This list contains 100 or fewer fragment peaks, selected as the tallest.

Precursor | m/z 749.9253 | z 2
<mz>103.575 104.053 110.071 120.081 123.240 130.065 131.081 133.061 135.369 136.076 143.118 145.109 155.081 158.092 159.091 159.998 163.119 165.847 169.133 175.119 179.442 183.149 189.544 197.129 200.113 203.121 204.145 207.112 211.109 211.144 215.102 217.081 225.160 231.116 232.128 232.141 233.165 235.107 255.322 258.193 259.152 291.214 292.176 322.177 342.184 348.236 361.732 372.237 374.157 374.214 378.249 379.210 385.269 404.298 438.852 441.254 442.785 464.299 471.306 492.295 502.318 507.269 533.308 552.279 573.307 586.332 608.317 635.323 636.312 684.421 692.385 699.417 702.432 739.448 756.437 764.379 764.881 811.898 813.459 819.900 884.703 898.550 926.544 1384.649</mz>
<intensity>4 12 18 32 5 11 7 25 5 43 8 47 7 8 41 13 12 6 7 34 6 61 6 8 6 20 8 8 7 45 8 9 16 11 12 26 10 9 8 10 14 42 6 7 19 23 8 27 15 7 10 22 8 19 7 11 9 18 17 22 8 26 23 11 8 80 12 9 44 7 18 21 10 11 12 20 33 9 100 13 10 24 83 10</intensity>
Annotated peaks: [(813.459, "b7"), (926.544, "b8"), (586.332, "b4"), (145.109, "cleaved tag"), (372.237, "b2"), (133.061, "y1"), (898.550, "a8"), (699.417, "b5"), (342.184, "int(PIM)"), (471.306, "b3"), (259.152, "b1"), (232.128, "y2"), (104.053, "imm. M"), (756.437, "b6"), (441.254, "int(PIMV)"), (215.102, "y2-NH3"), (573.307, "y5")]
Top candidate: [+144.1021]-NIVDLGGLPIMVN (confidence 0.99)
Modified residues: an iTRAQ 4-plex tag on the N-terminus | Formula: C64[13C]3H115N16[15N]O19S | Precursor error: +0.9 ppm | Share of listed intensity explained: 33% | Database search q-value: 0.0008 | Protein match: Outer dynein arm-docking complex subunit 2 (Odad2, B2RY50) | Observed mass: 1497.836 Da | Termini: one end was not made by the enzyme

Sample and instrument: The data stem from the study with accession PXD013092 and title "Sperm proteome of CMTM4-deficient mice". Sample from Mus musculus. Conditions of this sample: material: sperm; itraq mix: Cmtm4 knockout and wild type. Digestion of the proteins employed trypsin. Instrument of acquisition: Q Exactive.